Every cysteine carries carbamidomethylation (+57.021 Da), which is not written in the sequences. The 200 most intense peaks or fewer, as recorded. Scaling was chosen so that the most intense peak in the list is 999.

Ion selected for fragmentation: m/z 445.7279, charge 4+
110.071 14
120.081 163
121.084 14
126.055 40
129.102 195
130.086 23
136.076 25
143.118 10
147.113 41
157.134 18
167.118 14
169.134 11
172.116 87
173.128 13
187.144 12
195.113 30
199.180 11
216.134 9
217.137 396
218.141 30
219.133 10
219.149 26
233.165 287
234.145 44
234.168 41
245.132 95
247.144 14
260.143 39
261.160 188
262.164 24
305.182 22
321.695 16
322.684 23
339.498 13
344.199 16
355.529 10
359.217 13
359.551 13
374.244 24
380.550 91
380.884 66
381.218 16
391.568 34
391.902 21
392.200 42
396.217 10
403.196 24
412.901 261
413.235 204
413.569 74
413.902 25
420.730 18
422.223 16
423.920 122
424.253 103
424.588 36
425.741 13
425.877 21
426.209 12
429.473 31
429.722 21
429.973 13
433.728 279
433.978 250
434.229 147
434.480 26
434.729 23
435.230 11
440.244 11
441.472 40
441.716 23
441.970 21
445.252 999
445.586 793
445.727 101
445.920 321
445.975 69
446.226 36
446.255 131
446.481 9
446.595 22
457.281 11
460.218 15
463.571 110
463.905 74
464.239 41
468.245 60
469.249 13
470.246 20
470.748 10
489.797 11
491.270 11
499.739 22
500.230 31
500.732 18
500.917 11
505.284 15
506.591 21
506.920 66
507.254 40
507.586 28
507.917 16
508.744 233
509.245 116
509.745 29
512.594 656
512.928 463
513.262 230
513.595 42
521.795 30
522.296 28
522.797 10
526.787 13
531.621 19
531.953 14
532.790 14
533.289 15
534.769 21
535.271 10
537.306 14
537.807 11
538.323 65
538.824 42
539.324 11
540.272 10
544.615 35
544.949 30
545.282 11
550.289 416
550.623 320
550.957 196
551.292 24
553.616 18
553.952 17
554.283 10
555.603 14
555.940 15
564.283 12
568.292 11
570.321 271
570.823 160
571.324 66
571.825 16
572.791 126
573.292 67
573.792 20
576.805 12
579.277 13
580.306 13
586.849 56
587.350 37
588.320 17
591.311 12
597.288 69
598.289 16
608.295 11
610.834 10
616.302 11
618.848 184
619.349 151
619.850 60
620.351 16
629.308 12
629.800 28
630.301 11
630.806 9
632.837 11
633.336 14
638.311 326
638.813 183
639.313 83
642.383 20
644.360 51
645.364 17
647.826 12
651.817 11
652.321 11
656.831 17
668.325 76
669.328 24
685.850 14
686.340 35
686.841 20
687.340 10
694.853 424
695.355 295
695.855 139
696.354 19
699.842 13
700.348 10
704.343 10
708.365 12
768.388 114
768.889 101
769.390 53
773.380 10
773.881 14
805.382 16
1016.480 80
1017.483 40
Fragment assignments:
m/z 147.113: y1 +K
m/z 234.145: y2 +S
m/z 305.182: y3 +A
m/z 468.245: y4 +Y
m/z 597.288: y5 +E
m/z 668.325: y6 +A
m/z 805.382: y7 +H
m/z 403.196: y7²⁺
m/z 460.218: y8²⁺ +N
m/z 1016.480: y9 +P
m/z 508.744: y9²⁺
m/z 339.498: y9³⁺
m/z 572.791: y10²⁺ +K
m/z 638.311: y11²⁺ +M
m/z 425.877: y11³⁺
m/z 694.853: y12²⁺ +L
m/z 463.571: y12³⁺
m/z 768.388: y13²⁺ +F
m/z 512.594: y13³⁺
m/z 550.289: y14³⁺ +L
m/z 245.132: b2 +ML
m/z 392.200: b3 +F
m/z 505.284: b4 +L
m/z 656.831: b11²⁺
m/z 773.881: b13²⁺ +YA
m/z 129.102: y1-H2O
m/z 130.086: y1-NH3
m/z 216.134: y2-H2O
m/z 579.277: y5-H2O
m/z 499.739: y9-H2O²⁺
m/z 500.230: y9-NH3²⁺
m/z 564.283: y10-NH3²⁺
m/z 629.308: y11-H2O²⁺
m/z 629.800: y11-NH3²⁺
m/z 685.850: y12-H2O²⁺
m/z 686.340: y12-NH3²⁺
m/z 647.826: b11-H2O²⁺
m/z 217.137: a2
m/z 441.472: parent-NH3⁴⁺
m/z 445.727: parent⁴⁺
m/z 233.165: LF-CO internal
m/z 260.143: MK internal
m/z 261.160: LF internal
m/z 374.244: LFL internal
m/z 110.071: Imm-H
m/z 120.081: Imm-F
m/z 136.076: Imm-Y
m/z 121.084: Imm-F+i
m/z 218.141: a2+i
m/z 234.168: LF-CO internal+i
m/z 262.164: LF internal+i
m/z 426.209: y11³⁺+i
m/z 445.975: parent⁴⁺+i
m/z 446.226: parent⁴⁺+2i
m/z 446.481: parent⁴⁺+3i
m/z 463.905: y12³⁺+i
m/z 464.239: y12³⁺+2i
m/z 469.249: y4+i
m/z 500.732: y9-NH3²⁺+i
m/z 509.245: y9²⁺+i
m/z 509.745: y9²⁺+2i
m/z 512.928: y13³⁺+i
m/z 513.262: y13³⁺+2i
m/z 513.595: y13³⁺+3i
m/z 550.623: y14³⁺+i
m/z 550.957: y14³⁺+2i
m/z 551.292: y14³⁺+3i
m/z 573.292: y10²⁺+i
m/z 573.792: y10²⁺+2i
m/z 598.289: y5+i
m/z 630.301: y11-NH3²⁺+i
m/z 630.806: y11-NH3²⁺+2i
m/z 638.813: y11²⁺+i
m/z 639.313: y11²⁺+2i
m/z 669.328: y6+i
m/z 686.841: y12-NH3²⁺+i
m/z 687.340: y12-NH3²⁺+2i
m/z 695.355: y12²⁺+i
m/z 695.855: y12²⁺+2i
m/z 696.354: y12²⁺+3i
m/z 768.889: y13²⁺+i
m/z 769.390: y13²⁺+2i
m/z 1017.483: y9+i
Candidates, best first:
- MLFLMKPNHAEYASK (99%)
Modifications: none | Error: -1.3 ppm | Explained intensity: 53% | Bonds covered: 14 of 14

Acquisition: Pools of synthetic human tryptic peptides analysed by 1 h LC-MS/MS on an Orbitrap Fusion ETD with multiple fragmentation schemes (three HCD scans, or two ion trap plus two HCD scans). Fragmentation by HCD. Source: synthetic peptides.